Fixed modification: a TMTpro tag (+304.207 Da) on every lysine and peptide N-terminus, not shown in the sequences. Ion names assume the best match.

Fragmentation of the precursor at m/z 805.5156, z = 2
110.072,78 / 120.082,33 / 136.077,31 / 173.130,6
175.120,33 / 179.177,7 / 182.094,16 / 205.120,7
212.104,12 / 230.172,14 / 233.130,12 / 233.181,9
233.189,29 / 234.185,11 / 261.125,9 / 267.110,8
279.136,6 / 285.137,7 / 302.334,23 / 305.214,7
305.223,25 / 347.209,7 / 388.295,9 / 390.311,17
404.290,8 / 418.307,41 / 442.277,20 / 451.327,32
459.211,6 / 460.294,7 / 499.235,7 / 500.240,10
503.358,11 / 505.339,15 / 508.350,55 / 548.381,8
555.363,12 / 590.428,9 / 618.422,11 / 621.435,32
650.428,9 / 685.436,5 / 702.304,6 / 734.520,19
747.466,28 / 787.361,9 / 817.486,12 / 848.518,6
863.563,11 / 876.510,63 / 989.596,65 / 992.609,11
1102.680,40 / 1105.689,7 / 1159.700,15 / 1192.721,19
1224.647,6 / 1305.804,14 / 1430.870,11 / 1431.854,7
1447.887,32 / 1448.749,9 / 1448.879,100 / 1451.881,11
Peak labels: y1 +K at 451.327, y2 +G at 508.350, y3 +L at 621.435, y4 +L at 734.520, y5 +E at 863.563, y6 +E at 992.609, y7 +L at 1105.689, y8 +S at 1192.721, b1 +L at 418.307, b2 +S at 505.339, b3 +L at 618.422, b4 +E at 747.466, b5 +E at 876.510, b6 +L at 989.596, b7 +L at 1102.680, b8 +G at 1159.700, a1 at 390.311, a3 at 590.428, a5 at 848.518, internal-SLEE at 459.211
ID: LSLEELLGK (confidence 0.99)
Mods: only the fixed ones
Theoretical neutral mass: 1608.9948 Da
Error: +13.6 ppm
Bond coverage: 8 of 8
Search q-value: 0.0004
Organism: Mus musculus
Order taken from the database: none

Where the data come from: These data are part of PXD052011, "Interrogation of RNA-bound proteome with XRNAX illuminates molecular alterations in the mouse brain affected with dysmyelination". The sample was sourced from Mus musculus. Conditions of this sample: material: whole brain. enzyme=trypsin. Note that the data were acquired on Q Exactive HF-X with HCD fragmentation.